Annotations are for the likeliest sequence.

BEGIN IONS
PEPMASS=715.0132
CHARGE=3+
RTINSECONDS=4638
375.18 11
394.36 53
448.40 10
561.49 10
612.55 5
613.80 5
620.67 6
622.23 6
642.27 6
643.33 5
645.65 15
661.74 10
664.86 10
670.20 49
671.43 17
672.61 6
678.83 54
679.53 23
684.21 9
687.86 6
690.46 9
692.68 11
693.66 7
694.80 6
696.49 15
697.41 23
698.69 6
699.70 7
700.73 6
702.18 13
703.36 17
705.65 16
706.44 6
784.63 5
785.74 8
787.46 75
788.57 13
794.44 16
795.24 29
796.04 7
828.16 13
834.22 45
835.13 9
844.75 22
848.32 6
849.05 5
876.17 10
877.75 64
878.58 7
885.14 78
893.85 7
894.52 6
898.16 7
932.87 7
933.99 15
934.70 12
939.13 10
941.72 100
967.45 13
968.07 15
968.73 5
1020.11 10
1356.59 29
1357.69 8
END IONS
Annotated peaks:
- y4, 448.40
- y5 +I, 561.49
- y6 +E, 690.46
- y7 +P, 787.46
- y14^2, 784.63
- y15^2 +S, 828.16
- y16^2 +N, 885.14
- b3 +NFI, 375.18
- b15^2, 848.32
- b16^2 +V, 898.16
- y7^2 or b7^2, 394.36
- y12^2 or b12^2, 678.83
- y17^2 or b17^2, 941.72
- b12 or y12, 1356.59
- y7 M+1, 788.57
Possible sequences:
1. NFINSPNSHDMVPEIVSSR: 99%
Mods: none | Error: +0.6 ppm | Bond coverage: 8 of 18 | Order not fixed by the main ion series: N1-I3, P6-V12, S17-R19

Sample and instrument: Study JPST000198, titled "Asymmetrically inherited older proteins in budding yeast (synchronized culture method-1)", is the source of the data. This sample is of Saccharomyces cerevisiae origin. Experimental condition: material: daughter cells; treatment: alpha-factor synchronization; time: one cell cycle after G1 release; fraction: fraction 9. enzyme=trypsin. Acquired on LTQ Orbitrap. MS2 resolution: low (0.5 m/z tolerance).